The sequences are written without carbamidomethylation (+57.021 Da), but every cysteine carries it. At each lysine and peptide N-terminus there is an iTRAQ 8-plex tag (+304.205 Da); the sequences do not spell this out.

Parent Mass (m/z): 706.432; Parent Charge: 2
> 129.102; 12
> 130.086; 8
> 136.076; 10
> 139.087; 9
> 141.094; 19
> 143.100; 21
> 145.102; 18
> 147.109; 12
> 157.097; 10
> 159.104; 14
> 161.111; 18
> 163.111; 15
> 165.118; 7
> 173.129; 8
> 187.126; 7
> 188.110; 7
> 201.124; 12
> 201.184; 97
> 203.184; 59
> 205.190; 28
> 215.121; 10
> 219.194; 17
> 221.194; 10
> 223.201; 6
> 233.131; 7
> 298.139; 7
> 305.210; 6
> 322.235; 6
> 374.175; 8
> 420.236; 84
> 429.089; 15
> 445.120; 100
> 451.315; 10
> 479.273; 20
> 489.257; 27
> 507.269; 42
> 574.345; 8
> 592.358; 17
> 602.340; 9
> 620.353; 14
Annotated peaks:
- y1, 451.315
- b1, 420.236
- b2, 507.269
- b3, 620.353
- b2-H2O, 489.257
- b3-H2O, 602.340
- a2, 479.273
- a3, 592.358
- cleaved tag, 305.210
Peptide matches:
1. DSLIDLK (confidence 80%)
2. DSILDIK (confidence 10%)
3. DSLLDIK (confidence 10%)
The sequence fits with Ile and with Leu.
Measured neutral mass: 1410.849 Da

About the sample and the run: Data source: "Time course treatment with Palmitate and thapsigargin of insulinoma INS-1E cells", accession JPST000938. Origin (species): Rattus rattus. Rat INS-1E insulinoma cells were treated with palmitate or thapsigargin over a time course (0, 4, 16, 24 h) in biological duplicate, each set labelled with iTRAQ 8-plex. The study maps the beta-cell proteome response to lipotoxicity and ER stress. Conditions of this sample: material: INS-1E insulinoma cells; strain: INS-1E. Proteins were digested with trypsin. MS2 spectra: HCD, acquired on LTQ Orbitrap Velos.